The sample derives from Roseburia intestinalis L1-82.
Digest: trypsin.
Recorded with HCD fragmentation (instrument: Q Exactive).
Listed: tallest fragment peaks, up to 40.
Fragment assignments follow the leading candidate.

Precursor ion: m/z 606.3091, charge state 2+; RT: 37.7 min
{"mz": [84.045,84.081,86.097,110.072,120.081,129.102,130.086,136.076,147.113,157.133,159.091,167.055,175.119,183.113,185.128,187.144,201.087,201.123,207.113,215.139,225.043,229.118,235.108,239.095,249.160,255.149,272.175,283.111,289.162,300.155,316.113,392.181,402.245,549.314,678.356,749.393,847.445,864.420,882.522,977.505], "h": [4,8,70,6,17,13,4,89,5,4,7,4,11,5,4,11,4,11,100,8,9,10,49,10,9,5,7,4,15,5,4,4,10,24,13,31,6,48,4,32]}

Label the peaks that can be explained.
a2 207.113, Y immonium 136.076, L/I immonium 86.097, b2 235.108, y8 864.420, y9 977.505, y7 749.393, y5 549.314, F immonium 120.081, y3 289.162, y6 678.356, y1 175.119, LD-CO internal 201.123, y4 402.245, LD internal 229.118, LDA internal 300.155, E-H2O immonium 84.045, DAE internal 316.113, AE internal 201.087, YLD internal 392.181

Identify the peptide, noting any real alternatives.
  AYLDAEFLGGR | very high

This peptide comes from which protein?
Ribose-5-phosphate isomerase B (rpiB, C7GF79), residues 126 to 136.

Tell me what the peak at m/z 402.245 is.
The peak at m/z 402.245 is the ion y4, which here means the last 4 residues (LGGR), charge 1+.

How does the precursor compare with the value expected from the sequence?
Computed m/z 606.3064, giving +4.5 ppm error.

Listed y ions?
y1, y3, y4, y5, y6, y7, y8 and y9.